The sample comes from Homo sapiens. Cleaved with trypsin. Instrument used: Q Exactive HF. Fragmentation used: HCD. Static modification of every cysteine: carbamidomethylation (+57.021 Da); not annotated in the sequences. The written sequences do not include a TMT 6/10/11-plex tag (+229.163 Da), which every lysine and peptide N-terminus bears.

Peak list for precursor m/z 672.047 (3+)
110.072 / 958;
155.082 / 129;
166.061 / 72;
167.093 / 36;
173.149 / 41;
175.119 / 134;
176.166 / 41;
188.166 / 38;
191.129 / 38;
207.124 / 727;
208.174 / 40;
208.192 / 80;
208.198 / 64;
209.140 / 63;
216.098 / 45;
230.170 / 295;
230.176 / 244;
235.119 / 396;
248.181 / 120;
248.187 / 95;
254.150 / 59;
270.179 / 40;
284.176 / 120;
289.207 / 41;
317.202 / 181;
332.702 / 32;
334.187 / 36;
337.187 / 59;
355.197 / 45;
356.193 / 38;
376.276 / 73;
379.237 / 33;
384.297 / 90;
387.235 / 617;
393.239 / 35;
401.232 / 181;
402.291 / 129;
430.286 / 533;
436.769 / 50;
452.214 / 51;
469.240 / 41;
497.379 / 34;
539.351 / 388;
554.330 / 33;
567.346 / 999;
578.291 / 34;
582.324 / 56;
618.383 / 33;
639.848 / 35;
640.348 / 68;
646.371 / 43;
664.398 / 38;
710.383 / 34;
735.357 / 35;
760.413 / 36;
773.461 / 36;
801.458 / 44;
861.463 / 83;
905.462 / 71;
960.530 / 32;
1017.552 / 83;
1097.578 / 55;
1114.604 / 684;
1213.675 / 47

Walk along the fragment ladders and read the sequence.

For the precursor at m/z 672.047 in charge state 3+, the neutral mass is 2013.119 Da.

y ladder, starting at 19.018 for water plus a proton, read from the C-terminus:
y1 175.119: +156.101 = R
y ion 646.371: +471.252 = an open gap
y ion 760.413: +114.042 = N
y ion 861.463: +101.050 = T
y ion 960.530: +99.067 = V
y ion 1017.552: +57.022 = G
y ion 1114.604: +97.052 = P
y ion 1213.675: +99.071 = V
Last y ion to whole peptide (MH+): 800.45 = an open gap

b series (read from the N-terminus; start 1.007, a proton):
b1 317.202: +316.195 = S with the terminal +229.16
b2 430.286: +113.084 = L/I
b3 567.346: +137.060 = H
b4 664.398: +97.052 = P
b5 801.458: +137.060 = H

These steps get as far as SLHPHVPGVTN<471.252>R, leaving the gaps open. Leu and Ile weigh the same, so both are written L.

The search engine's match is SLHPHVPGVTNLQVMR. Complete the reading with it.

471.252 = LQVM (calculated 471.252)
Whole peptide: calculated 2013.114 Da, measured 2013.119.

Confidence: 0.99
Assigned peaks:
110.072: Imm-H
155.082: PG internal
175.119: y1
207.124: HP-CO internal
216.098: TN internal
230.170: cleaved tag
235.119: HP internal
254.150: VPG internal
284.176: b3^2+
289.207: a1
317.202: b1
332.702: b4^2+
334.187: PHV internal
355.197: PGVT internal
356.193: NLQ internal
401.232: b5^2+
402.291: a2
430.286: b2
469.240: PGVTN internal
539.351: a3
567.346: b3
582.324: PGVTNL internal
646.371: y5
664.398: b4
760.413: y6
773.461: a5
801.458: b5
861.463: y7
960.530: y8
1017.552: y9
1097.578: y10-NH3
1114.604: y10
1213.675: y11